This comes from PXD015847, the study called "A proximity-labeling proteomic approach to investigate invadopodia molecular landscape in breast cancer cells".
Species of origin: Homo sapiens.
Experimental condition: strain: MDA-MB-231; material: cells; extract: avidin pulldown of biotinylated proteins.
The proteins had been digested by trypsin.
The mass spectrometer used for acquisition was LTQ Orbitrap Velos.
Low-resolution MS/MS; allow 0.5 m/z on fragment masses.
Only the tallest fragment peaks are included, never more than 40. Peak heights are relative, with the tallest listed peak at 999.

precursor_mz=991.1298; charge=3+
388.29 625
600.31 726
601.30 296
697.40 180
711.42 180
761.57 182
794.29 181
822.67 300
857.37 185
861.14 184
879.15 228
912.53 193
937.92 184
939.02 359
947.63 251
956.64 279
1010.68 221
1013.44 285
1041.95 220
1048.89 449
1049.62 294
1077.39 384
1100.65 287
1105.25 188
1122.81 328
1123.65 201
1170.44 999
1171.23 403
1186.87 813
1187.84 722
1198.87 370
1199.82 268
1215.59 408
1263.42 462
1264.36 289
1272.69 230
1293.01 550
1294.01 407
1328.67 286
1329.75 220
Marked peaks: 388.29 (y4) | 600.31 (y6) | 601.30 (y6+i) | 711.42 (y7-NH3) | 761.57 (y20³⁺) | 822.67 (b14²⁺) | 857.37 (y8) | 879.15 (b15²⁺) | 947.63 (b8) | 1013.44 (y18²⁺) | 1048.89 (y19²⁺) | 1100.65 (y10) | 1122.81 (b19²⁺) | 1170.44 (y21²⁺) | 1186.87 (b20²⁺) | 1215.59 (y11) | 1263.42 (y22²⁺) | 1293.01 (b22²⁺) | 1328.67 (y12) | 1329.75 (y12+i)
Best hit: FGELE(+57.02)GWAPSHYLVLDENEQPDPSGK, 0.20; else FGELEGWAPSH(+57.02)YLVLDENEQPDPSGK, 0.10
The doubt is over which residue is modified.
Observed mass: 2970.368 Da